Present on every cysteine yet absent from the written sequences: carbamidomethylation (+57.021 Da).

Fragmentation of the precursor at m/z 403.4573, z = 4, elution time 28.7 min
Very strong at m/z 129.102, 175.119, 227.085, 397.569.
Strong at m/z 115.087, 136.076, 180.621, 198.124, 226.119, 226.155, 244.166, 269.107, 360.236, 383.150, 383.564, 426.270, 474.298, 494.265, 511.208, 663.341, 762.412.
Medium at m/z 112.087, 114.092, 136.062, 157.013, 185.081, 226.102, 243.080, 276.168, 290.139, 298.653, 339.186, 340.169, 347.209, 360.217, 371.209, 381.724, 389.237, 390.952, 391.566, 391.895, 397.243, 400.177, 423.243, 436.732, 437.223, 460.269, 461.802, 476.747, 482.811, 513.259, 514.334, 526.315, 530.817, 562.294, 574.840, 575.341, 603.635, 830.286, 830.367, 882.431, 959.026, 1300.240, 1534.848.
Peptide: MHNQIPQVTSDGKR, very high
Chemical formula: C66H111N23O22S
Calculated monoisotopic mass: 1609.7995 Da
Error: +0.4 ppm
Share of listed intensity explained: 28%
Cleavages seen: 9 of 13
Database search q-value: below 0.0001
Protein match: ATP-dependent RNA helicase DDX1 (DDX1, Q92499)
Residues whose order the peaks leave open: M1-H2, P6-Q7, S10-D11, G12-K13
Peak identities:
ion	m/z
y1+	175.12
b2+	269.11
b4+	511.21
y3+	360.24
y6+	663.34
y3++	180.62
y7+	762.41
b3+	383.15
y9++	494.27
y5+	562.29
Imm-R-NH3	112.09
y8-NH3++	437.22
y8-H2O++	436.73

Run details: Species in the dataset: Escherichia coli and Homo sapiens. Recorded for this sample: strain: A549; material: cells; treatment: 4% formaldehyde fixation + 0.1% Triton X-100 permeabilization; dose: 1 mM labeling reagent; time: 30 min labeling; medium: Ham's F-12K with 10% FBS. Digestion: trypsin. Instrument: Orbitrap Eclipse; fragmentation: HCD.